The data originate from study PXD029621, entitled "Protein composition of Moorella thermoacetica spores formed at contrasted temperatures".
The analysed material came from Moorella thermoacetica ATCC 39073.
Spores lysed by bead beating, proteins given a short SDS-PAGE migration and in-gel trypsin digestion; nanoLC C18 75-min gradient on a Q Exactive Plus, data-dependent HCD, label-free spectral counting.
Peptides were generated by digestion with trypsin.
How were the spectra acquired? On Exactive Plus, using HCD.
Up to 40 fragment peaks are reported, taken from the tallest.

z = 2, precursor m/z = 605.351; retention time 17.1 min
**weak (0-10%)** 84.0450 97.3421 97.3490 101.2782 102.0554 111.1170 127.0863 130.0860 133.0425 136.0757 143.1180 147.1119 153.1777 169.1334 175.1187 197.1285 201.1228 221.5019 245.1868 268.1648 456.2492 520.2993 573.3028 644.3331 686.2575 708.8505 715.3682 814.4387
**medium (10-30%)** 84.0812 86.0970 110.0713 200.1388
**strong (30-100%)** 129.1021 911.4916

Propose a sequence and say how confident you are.
VAKPVAPETAAR - 0.99

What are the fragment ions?
y9 at 911.4916, Imm-K-NH3 at 84.0812, y10^2+ at 520.2993, y1 at 175.1187, y6 at 644.3331, y7 at 715.3682, y9^2+ at 456.2492, y8 at 814.4387, PVA internal at 268.1648, Imm-E at 102.0554, a2 at 143.1180, Imm-E-H2O at 84.0450

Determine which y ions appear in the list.
y1, y6, y7, y8, y9 and y10.

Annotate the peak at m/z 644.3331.
The peak at m/z 644.3331 is y6: the last 6 residues (PETAAR), charge 1+.

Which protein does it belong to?
PIN domain-containing protein (Moth_0176, Q2RM27), residues 61 to 72; it is shared, with other genes numbering 2.